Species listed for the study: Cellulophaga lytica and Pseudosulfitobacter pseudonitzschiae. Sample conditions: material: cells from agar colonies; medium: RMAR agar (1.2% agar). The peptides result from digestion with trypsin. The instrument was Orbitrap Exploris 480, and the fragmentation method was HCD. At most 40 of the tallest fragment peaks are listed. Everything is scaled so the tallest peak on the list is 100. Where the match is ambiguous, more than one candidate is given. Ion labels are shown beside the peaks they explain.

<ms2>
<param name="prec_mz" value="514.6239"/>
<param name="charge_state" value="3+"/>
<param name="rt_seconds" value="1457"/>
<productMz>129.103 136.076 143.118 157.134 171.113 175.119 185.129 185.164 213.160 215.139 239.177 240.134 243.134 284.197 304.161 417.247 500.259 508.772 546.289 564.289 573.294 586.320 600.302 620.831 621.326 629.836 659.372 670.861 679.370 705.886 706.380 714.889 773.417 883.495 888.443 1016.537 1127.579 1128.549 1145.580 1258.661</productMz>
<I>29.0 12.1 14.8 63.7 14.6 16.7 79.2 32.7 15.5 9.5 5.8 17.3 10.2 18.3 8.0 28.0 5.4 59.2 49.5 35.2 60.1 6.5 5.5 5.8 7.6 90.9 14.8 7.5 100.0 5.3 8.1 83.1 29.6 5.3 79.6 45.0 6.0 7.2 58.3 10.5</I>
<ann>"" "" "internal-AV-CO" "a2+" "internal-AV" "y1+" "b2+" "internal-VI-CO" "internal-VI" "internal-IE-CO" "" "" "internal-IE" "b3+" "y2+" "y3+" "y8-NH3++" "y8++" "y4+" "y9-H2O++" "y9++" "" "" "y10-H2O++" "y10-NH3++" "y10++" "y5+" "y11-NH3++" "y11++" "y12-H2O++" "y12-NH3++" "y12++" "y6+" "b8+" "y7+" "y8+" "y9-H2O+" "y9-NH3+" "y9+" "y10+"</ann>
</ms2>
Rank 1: IAVIEKDNIELER
Assignment confidence: 99%
Explained intensity: 93%
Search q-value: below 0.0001